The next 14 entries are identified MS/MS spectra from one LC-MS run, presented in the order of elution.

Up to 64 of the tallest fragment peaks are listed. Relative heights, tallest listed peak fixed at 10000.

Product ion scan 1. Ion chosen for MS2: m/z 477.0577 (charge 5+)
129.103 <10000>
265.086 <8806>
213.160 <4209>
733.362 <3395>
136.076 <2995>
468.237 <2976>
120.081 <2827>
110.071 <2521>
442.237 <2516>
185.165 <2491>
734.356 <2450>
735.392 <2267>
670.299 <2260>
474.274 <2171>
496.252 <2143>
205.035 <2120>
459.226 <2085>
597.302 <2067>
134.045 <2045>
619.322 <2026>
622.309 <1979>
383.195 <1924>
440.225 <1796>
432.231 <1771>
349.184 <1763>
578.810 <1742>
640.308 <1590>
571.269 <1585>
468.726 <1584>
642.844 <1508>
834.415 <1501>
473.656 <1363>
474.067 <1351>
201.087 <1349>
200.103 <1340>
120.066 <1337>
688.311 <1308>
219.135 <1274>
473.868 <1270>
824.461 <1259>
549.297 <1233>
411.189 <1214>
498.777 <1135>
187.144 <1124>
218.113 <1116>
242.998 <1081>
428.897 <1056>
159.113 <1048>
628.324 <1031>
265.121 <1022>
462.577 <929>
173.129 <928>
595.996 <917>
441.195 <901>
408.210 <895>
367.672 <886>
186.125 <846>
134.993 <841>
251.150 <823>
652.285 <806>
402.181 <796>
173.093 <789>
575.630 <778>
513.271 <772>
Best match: ARPDAEKKEMKTITGKTFSSR
Posterior probability: 0.90
Matched peaks: 349.18 = y3, 496.25 = y4, 597.30 = y5, 442.24 = y8(2+), 498.78 = y9(2+), 549.30 = y10(2+), 440.23 = b4, 640.31 = b6, 513.27 = b9(2+), 642.84 = b11(2+), 428.90 = b11(3+), 462.58 = b12(3+), 383.20 = y7-17(2+), 473.66 = p-17(5+), 474.27 = int. MKTI, 120.08 = immonium F

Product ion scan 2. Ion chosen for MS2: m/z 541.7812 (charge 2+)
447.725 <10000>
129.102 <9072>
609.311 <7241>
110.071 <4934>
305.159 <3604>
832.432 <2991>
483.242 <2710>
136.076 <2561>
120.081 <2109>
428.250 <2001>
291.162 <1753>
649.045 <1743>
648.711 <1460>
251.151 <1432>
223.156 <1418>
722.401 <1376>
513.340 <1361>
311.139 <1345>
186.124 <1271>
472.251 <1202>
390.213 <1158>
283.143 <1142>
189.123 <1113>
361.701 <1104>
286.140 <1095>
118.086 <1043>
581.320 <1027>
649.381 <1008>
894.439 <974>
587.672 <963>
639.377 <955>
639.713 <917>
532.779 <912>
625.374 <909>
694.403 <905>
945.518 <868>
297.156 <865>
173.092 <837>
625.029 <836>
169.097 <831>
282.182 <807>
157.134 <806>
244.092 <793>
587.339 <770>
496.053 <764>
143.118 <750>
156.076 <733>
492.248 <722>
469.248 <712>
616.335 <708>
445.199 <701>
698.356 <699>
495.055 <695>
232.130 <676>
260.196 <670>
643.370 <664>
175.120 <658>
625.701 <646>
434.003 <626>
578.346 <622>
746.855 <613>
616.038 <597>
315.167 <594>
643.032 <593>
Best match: RDLSHIGDAV
Posterior probability: 0.99
Matched peaks: 118.09 = y1, 189.12 = y2, 472.25 = b4, 609.31 = b5, 305.16 = b5(2+), 722.40 = b6, 361.70 = b6(2+), 390.21 = b7(2+), 894.44 = b8, 447.73 = b8(2+), 483.24 = b9(2+), 286.14 = y3-18, 297.16 = y6-18(2+), 581.32 = a5, 694.40 = a6, 532.78 = p-18(2+), 223.16 = int. HI-28, 244.09 = int. GDA, 251.15 = int. HI, 110.07 = immonium H

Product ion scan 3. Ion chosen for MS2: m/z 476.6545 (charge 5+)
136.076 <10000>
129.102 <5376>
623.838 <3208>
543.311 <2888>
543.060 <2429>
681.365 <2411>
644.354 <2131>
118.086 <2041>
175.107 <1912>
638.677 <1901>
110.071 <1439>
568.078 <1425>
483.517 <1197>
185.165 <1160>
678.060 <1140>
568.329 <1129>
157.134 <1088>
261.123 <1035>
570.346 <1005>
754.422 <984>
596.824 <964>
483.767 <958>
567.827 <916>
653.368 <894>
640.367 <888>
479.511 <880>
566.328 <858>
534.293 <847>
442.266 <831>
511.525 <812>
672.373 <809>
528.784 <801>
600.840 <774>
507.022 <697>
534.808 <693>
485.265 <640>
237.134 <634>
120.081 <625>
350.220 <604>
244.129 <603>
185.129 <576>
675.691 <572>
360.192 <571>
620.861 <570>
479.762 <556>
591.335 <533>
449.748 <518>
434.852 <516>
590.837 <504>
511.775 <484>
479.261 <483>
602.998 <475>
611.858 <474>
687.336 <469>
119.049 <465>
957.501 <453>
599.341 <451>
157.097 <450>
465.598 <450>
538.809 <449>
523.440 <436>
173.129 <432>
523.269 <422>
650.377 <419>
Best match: KDVVKVGAVDADKHHSLGGQYGV
Posterior probability: 0.90
Matched peaks: 118.09 = y1, 175.11 = y2, 244.13 = b2, 442.27 = b4, 638.68 = b19(3+), 681.37 = b20(3+), 157.10 = y2-18, 110.07 = immonium H, 136.08 = immonium Y

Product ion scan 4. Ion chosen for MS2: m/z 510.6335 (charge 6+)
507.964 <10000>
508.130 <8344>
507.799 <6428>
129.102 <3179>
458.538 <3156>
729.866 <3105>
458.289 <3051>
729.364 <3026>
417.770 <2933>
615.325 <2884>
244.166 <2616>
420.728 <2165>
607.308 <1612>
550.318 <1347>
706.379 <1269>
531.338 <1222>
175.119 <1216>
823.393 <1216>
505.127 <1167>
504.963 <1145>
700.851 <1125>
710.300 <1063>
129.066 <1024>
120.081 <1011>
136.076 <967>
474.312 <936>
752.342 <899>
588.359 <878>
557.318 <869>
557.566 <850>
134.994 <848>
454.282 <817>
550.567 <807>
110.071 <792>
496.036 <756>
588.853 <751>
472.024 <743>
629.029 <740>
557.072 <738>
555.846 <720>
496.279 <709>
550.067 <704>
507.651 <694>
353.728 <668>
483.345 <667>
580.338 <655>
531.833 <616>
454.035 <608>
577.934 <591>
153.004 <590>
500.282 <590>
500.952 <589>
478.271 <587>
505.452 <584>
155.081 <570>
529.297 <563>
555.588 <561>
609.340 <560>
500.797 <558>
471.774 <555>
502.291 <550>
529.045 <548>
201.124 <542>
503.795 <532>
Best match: PRRAPFDLFENRKKKNNIKLYVRR
Posterior probability: 0.90
Matched peaks: 175.12 = y1, 417.77 = y6(2+), 474.31 = y7(2+), 531.34 = y8(2+), 588.36 = y9(2+), 420.73 = b7(2+), 615.33 = b10(2+), 507.80 = p-17(6+), 120.08 = immonium F, 136.08 = immonium Y, 507.96 = p-17(6+) M+1, 508.13 = p-17(6+) M+2

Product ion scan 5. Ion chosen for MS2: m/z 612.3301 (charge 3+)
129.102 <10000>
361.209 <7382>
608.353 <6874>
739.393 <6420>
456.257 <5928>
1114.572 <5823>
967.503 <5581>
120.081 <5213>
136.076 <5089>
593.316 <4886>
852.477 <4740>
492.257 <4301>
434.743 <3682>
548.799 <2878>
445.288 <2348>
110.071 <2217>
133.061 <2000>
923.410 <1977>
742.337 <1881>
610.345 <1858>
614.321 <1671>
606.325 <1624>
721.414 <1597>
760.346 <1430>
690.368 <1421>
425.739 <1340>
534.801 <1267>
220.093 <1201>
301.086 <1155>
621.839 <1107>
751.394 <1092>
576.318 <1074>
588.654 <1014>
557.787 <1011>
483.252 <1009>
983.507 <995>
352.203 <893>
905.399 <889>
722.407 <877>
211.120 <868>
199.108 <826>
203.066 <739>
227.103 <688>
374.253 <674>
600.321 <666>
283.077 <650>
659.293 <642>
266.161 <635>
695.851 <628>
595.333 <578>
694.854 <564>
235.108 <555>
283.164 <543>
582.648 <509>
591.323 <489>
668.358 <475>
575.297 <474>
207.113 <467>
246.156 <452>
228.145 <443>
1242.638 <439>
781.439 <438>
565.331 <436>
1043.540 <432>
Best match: ARLDHKFDLMYAKRA
Posterior probability: 0.99
Matched peaks: 246.16 = y2, 374.25 = y3, 445.29 = y4, 608.35 = y5, 739.39 = y6, 852.48 = y7, 967.50 = y8, 1114.57 = y9, 557.79 = y9(2+), 621.84 = y10(2+), 690.37 = y11(2+), 588.65 = y14(3+), 228.15 = b2, 456.26 = b4, 593.32 = b5, 721.41 = b6, 361.21 = b6(2+), 434.74 = b7(2+), 983.51 = b8, 492.26 = b8(2+), 548.80 = b9(2+), 614.32 = b10(2+), 695.85 = b11(2+), 591.32 = y5-17, 211.12 = b2-17, 352.20 = b6-18(2+), 425.74 = b7-18(2+), 483.25 = b8-18(2+), 606.33 = p-18(3+), 207.11 = int. YA-28, 235.11 = int. YA, 266.16 = int. HK, 110.07 = immonium H, 120.08 = immonium F, 136.08 = immonium Y

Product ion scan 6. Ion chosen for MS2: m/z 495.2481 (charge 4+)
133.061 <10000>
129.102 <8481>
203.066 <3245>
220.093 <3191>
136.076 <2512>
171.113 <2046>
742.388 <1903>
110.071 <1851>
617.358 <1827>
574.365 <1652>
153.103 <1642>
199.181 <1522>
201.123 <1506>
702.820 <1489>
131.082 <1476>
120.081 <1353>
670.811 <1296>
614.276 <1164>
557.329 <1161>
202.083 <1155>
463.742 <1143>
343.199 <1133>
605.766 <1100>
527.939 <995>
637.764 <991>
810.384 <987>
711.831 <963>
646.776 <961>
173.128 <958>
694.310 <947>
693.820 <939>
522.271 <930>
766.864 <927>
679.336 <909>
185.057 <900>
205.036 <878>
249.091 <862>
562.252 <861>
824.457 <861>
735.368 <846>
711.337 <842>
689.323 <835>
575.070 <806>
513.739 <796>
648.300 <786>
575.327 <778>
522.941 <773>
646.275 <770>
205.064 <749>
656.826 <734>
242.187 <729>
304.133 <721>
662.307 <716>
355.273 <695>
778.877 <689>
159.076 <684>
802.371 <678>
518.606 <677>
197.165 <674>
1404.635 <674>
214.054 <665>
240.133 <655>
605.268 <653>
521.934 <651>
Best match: M[Oxidation]GVNHEKYDNSLKIISN
Posterior probability: 0.90
Matched peaks: 133.06 = y1, 220.09 = y2, 574.37 = y5, 205.06 = b2, 304.13 = b3, 646.28 = b11(2+), 1404.64 = b12, 702.82 = b12(2+), 766.86 = b13(2+), 202.08 = y2-18, 203.07 = y2-17, 557.33 = y5-17, 240.13 = b3-64, 637.76 = b11-17(2+), 693.82 = b12-18(2+), 694.31 = b12-17(2+), 355.27 = int. LKI, 110.07 = immonium H, 136.08 = immonium Y, 646.78 = b11(2+) M+1

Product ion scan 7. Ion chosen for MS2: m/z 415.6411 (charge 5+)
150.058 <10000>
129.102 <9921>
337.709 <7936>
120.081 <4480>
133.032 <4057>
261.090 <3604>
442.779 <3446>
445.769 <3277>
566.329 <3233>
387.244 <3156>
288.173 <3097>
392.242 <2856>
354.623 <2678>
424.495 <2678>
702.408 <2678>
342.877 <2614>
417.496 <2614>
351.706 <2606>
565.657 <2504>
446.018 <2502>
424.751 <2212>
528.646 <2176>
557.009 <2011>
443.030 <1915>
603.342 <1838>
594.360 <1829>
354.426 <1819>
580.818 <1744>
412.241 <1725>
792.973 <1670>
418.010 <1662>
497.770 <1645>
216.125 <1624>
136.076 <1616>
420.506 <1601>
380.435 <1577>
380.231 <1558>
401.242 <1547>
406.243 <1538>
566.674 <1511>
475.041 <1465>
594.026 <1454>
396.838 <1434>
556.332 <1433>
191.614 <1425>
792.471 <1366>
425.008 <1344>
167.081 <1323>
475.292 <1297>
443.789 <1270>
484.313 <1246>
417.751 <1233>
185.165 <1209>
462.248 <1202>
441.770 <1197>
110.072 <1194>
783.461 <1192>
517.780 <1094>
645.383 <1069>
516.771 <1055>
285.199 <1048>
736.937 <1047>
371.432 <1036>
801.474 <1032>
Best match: RKNGFVVLKGRPCKIVEM
Posterior probability: 0.90
Matched peaks: 150.06 = y1, 516.77 = y9(2+), 580.82 = y10(2+), 603.34 = b5, 702.41 = b6, 351.71 = b6(2+), 801.47 = b7, 401.24 = b7(2+), 792.47 = b14(2+), 528.65 = b14(3+), 261.09 = y2-18, 191.61 = b3-17(2+), 783.46 = b7-18, 412.24 = p-17(5+), 120.08 = immonium F, 792.97 = b14(2+) M+1

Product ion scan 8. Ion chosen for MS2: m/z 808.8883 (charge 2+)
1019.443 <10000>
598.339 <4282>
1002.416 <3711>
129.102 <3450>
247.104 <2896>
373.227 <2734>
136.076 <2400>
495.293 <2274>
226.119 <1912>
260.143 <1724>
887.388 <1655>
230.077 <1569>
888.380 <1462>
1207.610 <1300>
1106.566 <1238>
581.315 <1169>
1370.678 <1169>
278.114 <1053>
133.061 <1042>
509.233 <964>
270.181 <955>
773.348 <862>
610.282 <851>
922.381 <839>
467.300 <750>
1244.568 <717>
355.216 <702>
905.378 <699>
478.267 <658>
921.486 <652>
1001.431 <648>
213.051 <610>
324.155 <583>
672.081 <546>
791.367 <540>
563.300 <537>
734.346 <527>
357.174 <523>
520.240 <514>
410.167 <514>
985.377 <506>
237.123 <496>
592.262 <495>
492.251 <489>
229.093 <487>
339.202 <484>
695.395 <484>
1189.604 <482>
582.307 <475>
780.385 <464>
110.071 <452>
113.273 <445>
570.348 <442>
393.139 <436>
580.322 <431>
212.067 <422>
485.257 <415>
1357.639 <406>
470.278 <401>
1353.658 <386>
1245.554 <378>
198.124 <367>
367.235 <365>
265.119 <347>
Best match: MKLPQPPEGQTYNN
Posterior probability: 0.99
Matched peaks: 133.06 = y1, 247.10 = y2, 410.17 = y3, 1019.44 = y9, 1357.64 = y12, 260.14 = b2, 373.23 = b3, 470.28 = b4, 598.34 = b5, 695.40 = b6, 921.49 = b8, 1106.57 = b10, 1207.61 = b11, 1370.68 = b12, 229.09 = y2-18, 230.08 = y2-17, 393.14 = y3-17, 1001.43 = y9-18, 1002.42 = y9-17, 355.22 = b3-18, 580.32 = b5-18, 581.32 = b5-17, 1189.60 = b11-18, 1353.66 = b12-17, 734.35 = b13-17(2+), 198.12 = int. PQ-28, 226.12 = int. PQ, 237.12 = int. TY-28, 265.12 = int. TY, 278.11 = int. YN, 324.16 = int. PPE, 339.20 = int. LPQ, 467.30 = int. KLPQ, 509.23 = int. PPEGQ, 610.28 = int. PPEGQT, 136.08 = immonium Y

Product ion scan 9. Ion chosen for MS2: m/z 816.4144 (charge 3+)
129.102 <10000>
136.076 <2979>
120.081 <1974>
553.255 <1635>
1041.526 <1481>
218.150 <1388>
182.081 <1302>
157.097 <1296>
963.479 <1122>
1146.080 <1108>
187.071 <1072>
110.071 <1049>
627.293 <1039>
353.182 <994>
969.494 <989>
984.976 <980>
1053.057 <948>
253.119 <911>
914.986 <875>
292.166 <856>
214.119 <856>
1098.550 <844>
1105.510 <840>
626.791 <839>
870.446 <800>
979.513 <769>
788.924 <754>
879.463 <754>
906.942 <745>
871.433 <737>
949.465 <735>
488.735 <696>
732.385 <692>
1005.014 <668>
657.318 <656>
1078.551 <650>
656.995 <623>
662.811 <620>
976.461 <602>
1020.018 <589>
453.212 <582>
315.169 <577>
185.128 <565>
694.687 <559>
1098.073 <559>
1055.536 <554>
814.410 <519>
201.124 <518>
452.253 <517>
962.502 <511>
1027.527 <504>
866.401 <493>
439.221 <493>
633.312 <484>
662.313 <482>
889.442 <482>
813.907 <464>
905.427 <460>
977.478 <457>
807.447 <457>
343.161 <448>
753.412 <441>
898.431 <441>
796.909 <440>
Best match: GVGEFEAGISKNGQTREHALLAY
Posterior probability: 0.99
Matched peaks: 182.08 = y1, 253.12 = y2, 879.46 = y16(2+), 914.99 = y17(2+), 979.51 = y18(2+), 1053.06 = y19(2+), 1146.08 = y21(2+), 157.10 = b2, 214.12 = b3, 343.16 = b4, 949.47 = b18(2+), 984.98 = b19(2+), 1041.53 = b20(2+), 1098.07 = b21(2+), 870.45 = y16-18(2+), 976.46 = b19-17(2+), 129.10 = a2, 315.17 = a4, 185.13 = int. AL, 187.07 = int. GE, 201.12 = int. IS, 110.07 = immonium H, 120.08 = immonium F, 136.08 = immonium Y

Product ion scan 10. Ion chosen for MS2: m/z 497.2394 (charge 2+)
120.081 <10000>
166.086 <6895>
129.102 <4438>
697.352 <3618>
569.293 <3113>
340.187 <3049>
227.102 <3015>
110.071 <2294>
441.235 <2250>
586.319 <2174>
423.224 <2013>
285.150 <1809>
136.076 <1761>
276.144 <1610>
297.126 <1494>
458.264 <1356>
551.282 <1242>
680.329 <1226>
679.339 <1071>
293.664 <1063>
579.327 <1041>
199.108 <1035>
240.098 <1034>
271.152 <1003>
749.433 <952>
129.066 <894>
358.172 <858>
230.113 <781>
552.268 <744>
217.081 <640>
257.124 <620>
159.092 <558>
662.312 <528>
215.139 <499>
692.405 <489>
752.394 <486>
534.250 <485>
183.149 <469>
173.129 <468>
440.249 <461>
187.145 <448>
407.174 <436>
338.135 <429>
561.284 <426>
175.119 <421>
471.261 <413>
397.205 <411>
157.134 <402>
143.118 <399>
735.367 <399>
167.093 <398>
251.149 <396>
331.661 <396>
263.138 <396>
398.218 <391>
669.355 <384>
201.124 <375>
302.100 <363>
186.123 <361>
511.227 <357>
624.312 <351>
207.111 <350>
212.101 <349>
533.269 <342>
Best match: PELTQQMF
Posterior probability: 0.99
Matched peaks: 166.09 = y1, 297.13 = y2, 227.10 = b2, 340.19 = b3, 441.24 = b4, 569.29 = b5, 697.35 = b6, 407.17 = y3-18, 423.22 = b4-18, 551.28 = b5-18, 552.27 = b5-17, 679.34 = b6-18, 680.33 = b6-17, 199.11 = a2, 669.36 = a6, 187.15 = int. LT-28, 215.14 = int. LT, 230.11 = int. TQ, 257.12 = int. QQ, 358.17 = int. TQQ, 120.08 = immonium F

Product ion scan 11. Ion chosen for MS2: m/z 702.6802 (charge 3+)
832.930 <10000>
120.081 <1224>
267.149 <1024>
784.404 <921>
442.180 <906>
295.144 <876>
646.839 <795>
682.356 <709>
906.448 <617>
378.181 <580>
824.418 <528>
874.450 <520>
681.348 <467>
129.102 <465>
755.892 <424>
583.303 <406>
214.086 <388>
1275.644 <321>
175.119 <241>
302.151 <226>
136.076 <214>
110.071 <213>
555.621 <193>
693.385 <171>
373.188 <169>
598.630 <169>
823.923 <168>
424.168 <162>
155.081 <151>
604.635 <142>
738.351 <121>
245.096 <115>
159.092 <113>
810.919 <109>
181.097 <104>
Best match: FFM[Oxidation]PGFAPLTSRGSQQYR
Posterior probability: 0.90
Matched peaks: 175.12 = y1, 738.35 = y6, 646.84 = y11(2+), 682.36 = y12(2+), 755.89 = y13(2+), 784.40 = y14(2+), 832.93 = y15(2+), 555.62 = y15(3+), 906.45 = y16(2+), 604.64 = y16(3+), 295.14 = b2, 442.18 = b3, 1275.64 = y11-17, 823.92 = y15-18(2+), 824.42 = y15-17(2+), 874.45 = y16-64(2+), 378.18 = b3-64, 424.17 = b3-18, 267.15 = a2, 681.35 = p-64(3+), 155.08 = int. PG, 245.10 = int. M[Oxidation]P, 302.15 = int. PGF, 373.19 = int. PGFA, 120.08 = immonium F, 136.08 = immonium Y

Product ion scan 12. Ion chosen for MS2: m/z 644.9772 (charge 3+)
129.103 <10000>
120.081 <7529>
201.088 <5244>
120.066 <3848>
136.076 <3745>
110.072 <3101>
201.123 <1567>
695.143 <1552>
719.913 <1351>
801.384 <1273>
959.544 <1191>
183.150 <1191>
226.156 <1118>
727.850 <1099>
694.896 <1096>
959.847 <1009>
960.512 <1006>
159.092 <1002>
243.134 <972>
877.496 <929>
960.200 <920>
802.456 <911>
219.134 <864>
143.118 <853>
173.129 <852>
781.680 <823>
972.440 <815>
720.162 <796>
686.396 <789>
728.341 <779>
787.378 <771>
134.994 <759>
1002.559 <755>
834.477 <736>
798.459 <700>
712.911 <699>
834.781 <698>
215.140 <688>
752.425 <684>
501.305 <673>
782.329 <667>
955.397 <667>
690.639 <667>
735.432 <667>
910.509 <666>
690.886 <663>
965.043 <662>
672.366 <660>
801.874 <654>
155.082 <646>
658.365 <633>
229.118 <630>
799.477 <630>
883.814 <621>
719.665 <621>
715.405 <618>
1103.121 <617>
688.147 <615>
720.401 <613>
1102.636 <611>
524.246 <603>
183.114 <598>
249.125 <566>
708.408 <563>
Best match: GTEVHTDTNKIEEFLEA
Posterior probability: 0.90
Matched peaks: 524.25 = b5, 955.40 = b9, 727.85 = b13(2+), 801.38 = b14(2+), 201.09 = y2-18, 960.51 = y8-18, 110.07 = immonium H, 120.08 = immonium F

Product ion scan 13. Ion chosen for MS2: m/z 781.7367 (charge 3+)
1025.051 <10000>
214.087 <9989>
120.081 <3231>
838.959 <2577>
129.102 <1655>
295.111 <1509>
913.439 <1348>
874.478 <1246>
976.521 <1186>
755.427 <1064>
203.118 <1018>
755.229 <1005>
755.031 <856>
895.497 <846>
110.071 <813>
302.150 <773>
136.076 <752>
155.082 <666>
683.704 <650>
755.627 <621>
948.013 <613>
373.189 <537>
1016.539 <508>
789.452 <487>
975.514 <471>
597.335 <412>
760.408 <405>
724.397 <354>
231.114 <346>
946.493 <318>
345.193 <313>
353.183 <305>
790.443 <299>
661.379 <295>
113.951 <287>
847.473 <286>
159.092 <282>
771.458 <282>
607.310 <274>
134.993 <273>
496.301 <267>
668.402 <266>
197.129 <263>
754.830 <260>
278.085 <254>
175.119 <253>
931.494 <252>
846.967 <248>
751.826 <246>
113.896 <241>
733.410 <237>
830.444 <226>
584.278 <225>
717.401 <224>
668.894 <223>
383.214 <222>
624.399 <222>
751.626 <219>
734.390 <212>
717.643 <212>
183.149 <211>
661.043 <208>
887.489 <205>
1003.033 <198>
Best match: FM[Oxidation]PGFAPLTSRGSQQYRALTV
Posterior probability: 0.90
Matched peaks: 838.96 = y15(2+), 874.48 = y16(2+), 948.01 = y17(2+), 976.52 = y18(2+), 1025.05 = y19(2+), 683.70 = y19(3+), 295.11 = b2, 830.44 = y15-17(2+), 1016.54 = y19-17(2+), 231.11 = b2-64, 760.41 = p-64(3+), 155.08 = int. PG, 302.15 = int. PGF, 373.19 = int. PGFA, 120.08 = immonium F, 136.08 = immonium Y

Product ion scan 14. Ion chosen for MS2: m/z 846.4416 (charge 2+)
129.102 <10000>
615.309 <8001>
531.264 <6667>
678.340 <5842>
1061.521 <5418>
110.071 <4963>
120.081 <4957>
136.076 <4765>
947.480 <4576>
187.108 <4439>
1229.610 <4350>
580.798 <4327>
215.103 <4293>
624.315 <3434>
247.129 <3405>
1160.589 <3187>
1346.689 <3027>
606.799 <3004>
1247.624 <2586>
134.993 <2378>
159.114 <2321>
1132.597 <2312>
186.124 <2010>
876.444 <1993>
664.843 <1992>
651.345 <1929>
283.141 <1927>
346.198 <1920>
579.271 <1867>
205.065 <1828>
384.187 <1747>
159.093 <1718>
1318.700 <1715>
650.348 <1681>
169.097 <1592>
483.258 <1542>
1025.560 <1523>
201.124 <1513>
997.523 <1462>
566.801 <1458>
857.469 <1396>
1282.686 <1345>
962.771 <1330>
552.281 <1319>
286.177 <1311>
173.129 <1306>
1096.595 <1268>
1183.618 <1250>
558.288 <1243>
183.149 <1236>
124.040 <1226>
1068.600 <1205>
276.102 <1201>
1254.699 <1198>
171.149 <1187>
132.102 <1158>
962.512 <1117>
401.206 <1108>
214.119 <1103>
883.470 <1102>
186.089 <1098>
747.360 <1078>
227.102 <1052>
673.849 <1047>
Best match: GM[Oxidation]AFRVPTANVSVVDL
Posterior probability: 0.99
Matched peaks: 132.10 = y1, 247.13 = y2, 346.20 = y3, 205.07 = b2, 276.10 = b3, 579.27 = b5, 678.34 = b6, 876.44 = b8, 947.48 = b9, 1061.52 = b10, 531.26 = b10(2+), 1160.59 = b11, 580.80 = b11(2+), 1247.62 = b12, 624.32 = b12(2+), 1346.69 = b13, 673.85 = b13(2+), 997.52 = y10-17, 1096.60 = y11-17, 1183.62 = b12-64, 1229.61 = b12-18, 615.31 = b12-18(2+), 1282.69 = b13-64, 664.84 = b13-18(2+), 650.35 = a6, 1132.60 = a11, 1318.70 = a13, 159.11 = int. VS-28, 169.10 = int. VS-18, 186.09 = int. AN, 186.12 = int. NV-28, 187.11 = int. VS, 214.12 = int. NV, 215.10 = int. VD, 286.18 = int. VSV, 384.19 = int. PTAN, 401.21 = int. SVVD, 483.26 = int. PTANV, 120.08 = immonium F

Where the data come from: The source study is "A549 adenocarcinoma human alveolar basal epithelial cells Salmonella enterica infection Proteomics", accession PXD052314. Species in the dataset: Escherichia coli and Homo sapiens. A549 cells infected with Salmonella enterica; MAPP proteasome-peptide isolation, proteasome pull-down and whole-cell extract; trypsin digestion for shotgun; label-free LC-MS/MS on Orbitrap Exploris 480. Recorded for this sample: strain: A549; material: cells. Protease treatment was omitted before the peptides were measured. Measured on Orbitrap Exploris 480 (HCD).